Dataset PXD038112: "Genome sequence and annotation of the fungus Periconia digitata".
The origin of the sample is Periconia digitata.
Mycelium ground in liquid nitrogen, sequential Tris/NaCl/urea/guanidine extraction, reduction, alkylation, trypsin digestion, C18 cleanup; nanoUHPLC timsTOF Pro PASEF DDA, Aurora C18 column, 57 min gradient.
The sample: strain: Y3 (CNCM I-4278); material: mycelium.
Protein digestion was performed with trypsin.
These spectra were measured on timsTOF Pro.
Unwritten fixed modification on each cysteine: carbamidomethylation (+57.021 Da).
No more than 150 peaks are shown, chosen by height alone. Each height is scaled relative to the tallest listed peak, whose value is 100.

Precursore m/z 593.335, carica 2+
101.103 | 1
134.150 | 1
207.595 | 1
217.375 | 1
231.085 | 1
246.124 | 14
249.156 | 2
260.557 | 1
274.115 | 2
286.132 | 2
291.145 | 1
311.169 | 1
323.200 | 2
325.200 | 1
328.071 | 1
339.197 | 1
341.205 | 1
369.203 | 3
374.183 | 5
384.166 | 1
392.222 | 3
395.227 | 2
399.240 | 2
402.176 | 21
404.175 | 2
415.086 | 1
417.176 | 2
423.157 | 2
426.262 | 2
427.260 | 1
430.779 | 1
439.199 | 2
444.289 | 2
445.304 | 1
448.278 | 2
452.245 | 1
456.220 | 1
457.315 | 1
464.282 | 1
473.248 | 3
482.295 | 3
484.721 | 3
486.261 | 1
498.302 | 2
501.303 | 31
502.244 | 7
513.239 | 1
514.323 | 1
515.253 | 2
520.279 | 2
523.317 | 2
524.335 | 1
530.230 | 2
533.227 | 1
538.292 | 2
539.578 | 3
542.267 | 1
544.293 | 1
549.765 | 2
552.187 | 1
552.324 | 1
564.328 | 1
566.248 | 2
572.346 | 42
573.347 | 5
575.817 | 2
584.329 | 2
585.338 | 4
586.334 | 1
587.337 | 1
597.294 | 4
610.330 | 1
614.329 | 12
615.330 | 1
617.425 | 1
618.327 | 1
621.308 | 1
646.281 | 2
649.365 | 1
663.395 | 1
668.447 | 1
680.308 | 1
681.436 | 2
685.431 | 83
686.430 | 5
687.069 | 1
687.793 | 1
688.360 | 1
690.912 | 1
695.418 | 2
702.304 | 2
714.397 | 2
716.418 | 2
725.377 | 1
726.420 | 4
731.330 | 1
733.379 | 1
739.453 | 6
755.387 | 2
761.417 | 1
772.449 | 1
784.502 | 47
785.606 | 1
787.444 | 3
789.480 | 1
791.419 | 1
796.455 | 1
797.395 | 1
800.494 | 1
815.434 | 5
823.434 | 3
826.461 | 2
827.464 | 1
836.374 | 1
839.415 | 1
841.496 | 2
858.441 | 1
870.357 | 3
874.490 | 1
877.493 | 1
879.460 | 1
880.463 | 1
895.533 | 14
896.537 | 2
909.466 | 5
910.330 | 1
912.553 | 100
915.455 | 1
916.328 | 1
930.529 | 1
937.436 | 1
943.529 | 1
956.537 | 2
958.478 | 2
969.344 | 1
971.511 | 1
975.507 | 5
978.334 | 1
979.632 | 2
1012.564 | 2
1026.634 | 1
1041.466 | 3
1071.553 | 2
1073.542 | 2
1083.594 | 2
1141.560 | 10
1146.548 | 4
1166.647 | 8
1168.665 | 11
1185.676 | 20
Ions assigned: 444.289 is y4+, 501.303 is y5+, 572.346 is y6+, 685.431 is y7+, 784.502 is y8+, 912.553 is y9+, 274.115 is b2+, 402.176 is b3+, 614.329 is b5+, 427.260 is y4-NH3+, 895.533 is y9-NH3+, 384.166 is b3-H2O+, 597.294 is b5-NH3+, 823.434 is b8-H2O+, 246.124 is a2+, 374.183 is a3+, 586.334 is a5+, 584.329 is parent-H2O++, 573.347 is y6+ isotope, 587.337 is a5+ isotope, 615.330 is b5+ isotope, 686.430 is y7+ isotope, 896.537 is y9-NH3+ isotope
Putative peptide: CIQVIAGVLGR
How sure: 0.99
Modifications: only the fixed ones | Explained intensity: 61% | Cleavages seen: 6 of 10 | Taxon: Periconia digitata | Residues the ladder does not order: C1-I2, V8-R11